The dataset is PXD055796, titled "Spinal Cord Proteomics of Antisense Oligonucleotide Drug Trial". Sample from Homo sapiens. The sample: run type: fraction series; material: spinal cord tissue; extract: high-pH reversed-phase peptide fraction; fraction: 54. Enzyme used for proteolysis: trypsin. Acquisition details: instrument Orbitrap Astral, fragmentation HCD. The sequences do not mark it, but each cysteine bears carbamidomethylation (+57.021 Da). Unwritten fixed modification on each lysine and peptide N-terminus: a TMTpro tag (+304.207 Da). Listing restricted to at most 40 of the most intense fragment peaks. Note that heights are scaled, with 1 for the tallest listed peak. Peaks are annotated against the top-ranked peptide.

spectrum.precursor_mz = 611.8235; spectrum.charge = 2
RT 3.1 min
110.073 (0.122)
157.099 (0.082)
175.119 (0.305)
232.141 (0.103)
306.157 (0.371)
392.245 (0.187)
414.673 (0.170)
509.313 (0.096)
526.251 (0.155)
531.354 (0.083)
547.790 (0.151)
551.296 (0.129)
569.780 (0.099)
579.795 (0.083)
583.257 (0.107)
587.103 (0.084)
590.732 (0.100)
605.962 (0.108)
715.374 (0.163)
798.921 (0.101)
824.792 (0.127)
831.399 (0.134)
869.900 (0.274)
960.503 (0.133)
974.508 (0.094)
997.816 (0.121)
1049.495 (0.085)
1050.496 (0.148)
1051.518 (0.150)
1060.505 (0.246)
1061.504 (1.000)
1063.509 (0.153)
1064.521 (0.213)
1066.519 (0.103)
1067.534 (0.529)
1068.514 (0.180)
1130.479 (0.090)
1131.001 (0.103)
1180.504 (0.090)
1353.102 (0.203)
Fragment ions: 175.119 = y1 | 306.157 = y2 | 831.399 = y7 | 392.245 = b1
Putative peptide: SPLGEEMR (confidence 0.50) / something unlisted (confidence 0.50)
Neutral mass: 1221.632 Da